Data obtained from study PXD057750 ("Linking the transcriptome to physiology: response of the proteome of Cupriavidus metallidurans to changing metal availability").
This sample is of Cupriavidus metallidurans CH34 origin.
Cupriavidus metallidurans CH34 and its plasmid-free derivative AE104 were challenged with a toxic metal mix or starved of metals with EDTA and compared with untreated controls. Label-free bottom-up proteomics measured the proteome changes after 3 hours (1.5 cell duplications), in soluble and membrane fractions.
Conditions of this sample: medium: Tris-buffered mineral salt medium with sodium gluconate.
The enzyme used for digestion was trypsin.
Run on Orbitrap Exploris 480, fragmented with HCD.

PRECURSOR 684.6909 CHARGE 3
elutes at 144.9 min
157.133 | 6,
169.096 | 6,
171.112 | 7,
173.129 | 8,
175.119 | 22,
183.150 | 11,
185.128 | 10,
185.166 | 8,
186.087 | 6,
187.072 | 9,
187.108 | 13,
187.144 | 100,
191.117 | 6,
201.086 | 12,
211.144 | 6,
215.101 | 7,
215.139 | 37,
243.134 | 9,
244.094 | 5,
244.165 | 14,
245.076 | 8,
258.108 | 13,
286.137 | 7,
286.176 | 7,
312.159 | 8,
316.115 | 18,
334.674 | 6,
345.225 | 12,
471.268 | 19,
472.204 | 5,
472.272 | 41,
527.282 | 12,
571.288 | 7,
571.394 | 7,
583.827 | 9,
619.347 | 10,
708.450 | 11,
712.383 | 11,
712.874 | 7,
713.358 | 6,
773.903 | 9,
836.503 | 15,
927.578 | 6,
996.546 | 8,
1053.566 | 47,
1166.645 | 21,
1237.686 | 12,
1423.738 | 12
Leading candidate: TLAEDVGEALGC(+57.02)GAHLIGLR - almost certain
Elemental formula: C87H146N26O29S
Theoretical neutral mass: 2051.0470 Da
Precursor mass error: +1.9 ppm
Share of listed intensity explained: 70%
Bond coverage: 12 of 19
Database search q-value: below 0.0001
Neutral mass: 2051.051 Da
Order not shown by the fragments: T1-L2, E4-V6, G7-E8, G13-A14, G18-L19
Peak identities:
175.119  y1 +R
345.225  y3 +GL
571.394  y5 +LI
708.450  y6 +H
836.503  y8 +GA
996.546  y9 +C(+57.02)
1053.566  y10 +G
527.282  y10²⁺
1166.645  y11 +L
583.827  y11²⁺
1237.686  y12 +A
619.347  y12²⁺
1423.738  y14 +GE
712.383  y14²⁺
215.139  b2 +TL
286.176  b3 +A
187.144  a2
157.133  LA-CO internal
171.112  LG internal
185.128  LA internal
187.072  GE internal
187.108  DV-CO internal
201.086  AE internal
215.101  DV internal
245.076  ED internal
258.108  GEA internal
316.115  AED internal